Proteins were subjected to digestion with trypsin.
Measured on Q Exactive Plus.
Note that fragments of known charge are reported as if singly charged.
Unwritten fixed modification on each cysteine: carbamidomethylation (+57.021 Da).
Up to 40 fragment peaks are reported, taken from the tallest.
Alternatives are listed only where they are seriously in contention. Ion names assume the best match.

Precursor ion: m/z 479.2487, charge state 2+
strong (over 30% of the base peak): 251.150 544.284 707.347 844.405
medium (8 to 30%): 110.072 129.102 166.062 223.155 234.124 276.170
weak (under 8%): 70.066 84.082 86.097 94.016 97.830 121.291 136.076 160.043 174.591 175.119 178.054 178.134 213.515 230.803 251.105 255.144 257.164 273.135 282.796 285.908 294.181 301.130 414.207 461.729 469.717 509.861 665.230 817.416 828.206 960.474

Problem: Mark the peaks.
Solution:
  175.119 y1
  544.284 y5
  707.347 y6
  844.405 y7
  251.150 b2
  255.144 y2-NH3
  223.155 a2
  273.135 int HY-CO
  301.130 int HY
  70.066 immonium P
  86.097 immonium L/I
  110.072 immonium H
  136.076 immonium Y

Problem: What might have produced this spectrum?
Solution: LHYGTNPR
Confidence: very high, 98%

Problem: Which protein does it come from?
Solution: Alkaline phosphatase D (SAMN05444388_10154, A0A1M5FQN9), residues 304 to 311 (other genes whose proteins hold it: 1).

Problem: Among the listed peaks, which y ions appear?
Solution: y1, y5, y6 and y7.

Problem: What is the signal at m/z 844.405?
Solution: The ion at m/z 844.405 is y7, corresponding to the last 7 residues (HYGTNPR), charge 1+.